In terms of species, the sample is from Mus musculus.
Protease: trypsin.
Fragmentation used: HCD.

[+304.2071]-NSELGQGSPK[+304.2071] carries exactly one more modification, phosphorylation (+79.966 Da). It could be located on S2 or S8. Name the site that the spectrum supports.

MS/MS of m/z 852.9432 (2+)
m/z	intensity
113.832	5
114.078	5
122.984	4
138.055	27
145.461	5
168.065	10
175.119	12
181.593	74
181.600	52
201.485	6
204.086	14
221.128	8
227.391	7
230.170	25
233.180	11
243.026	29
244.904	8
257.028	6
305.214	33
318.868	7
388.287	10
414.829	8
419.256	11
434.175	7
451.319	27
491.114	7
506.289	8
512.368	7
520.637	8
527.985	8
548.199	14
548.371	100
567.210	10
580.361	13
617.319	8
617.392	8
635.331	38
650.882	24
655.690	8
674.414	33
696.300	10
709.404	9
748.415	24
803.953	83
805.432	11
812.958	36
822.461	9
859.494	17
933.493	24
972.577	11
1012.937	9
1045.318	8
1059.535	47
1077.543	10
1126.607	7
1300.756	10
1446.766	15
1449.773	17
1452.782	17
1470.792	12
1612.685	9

Modification site S8, peptide [+304.2071]-NSELGQGS[+79.9663]PK[+304.2071]. What is seen for b_3 at 635.331, b_4 at 748.415 and b_6 at 933.493 fits S8 and does not fit S2.

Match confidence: secure
Annotation:
305.21	whole tag
419.26	b_1
451.32	y_1
506.29	b_2
548.37	y_2
617.32	b_3-18
617.39	y_3-98
635.33	b_3
674.41	y_4-98
748.42	b_4
803.95	precursor-98^2
805.43	b_5
859.49	y_6-98
933.49	b_6
972.58	y_7-98
1059.54	b_8-98